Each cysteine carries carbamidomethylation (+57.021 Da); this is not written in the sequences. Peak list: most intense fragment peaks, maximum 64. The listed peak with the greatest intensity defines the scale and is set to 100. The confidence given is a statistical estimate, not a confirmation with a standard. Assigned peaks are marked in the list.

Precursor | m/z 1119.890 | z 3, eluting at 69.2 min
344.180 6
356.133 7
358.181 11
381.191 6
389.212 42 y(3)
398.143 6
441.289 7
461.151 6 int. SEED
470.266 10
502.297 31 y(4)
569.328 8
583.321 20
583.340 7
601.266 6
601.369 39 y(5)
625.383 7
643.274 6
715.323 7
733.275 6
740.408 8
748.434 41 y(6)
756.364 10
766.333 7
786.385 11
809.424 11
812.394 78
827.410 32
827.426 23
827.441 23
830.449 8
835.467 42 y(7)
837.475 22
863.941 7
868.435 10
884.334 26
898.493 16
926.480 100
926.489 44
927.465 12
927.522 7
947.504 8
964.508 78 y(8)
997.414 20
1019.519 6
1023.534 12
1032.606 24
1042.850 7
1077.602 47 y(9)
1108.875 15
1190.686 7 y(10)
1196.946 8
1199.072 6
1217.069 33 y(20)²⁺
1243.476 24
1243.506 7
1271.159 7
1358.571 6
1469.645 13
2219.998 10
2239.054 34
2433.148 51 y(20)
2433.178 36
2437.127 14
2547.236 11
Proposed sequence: AVNAVDEIIPYYSEEDLMDILESFVIDVR (0.90)
Mods: none
Formula: C151H233N33O51S
Calculated mass: 3356.6374 Da
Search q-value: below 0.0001
From protein: Glycerol-3-phosphate cytidylyltransferase (D1631_09500, A0A3M7TFU5)
Residues whose order the peaks leave open: A1-I9, P10-D19, D27-R29

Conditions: Source species: Chryseobacterium nematophagum. Protease: trypsin. Run on timsTOF HT.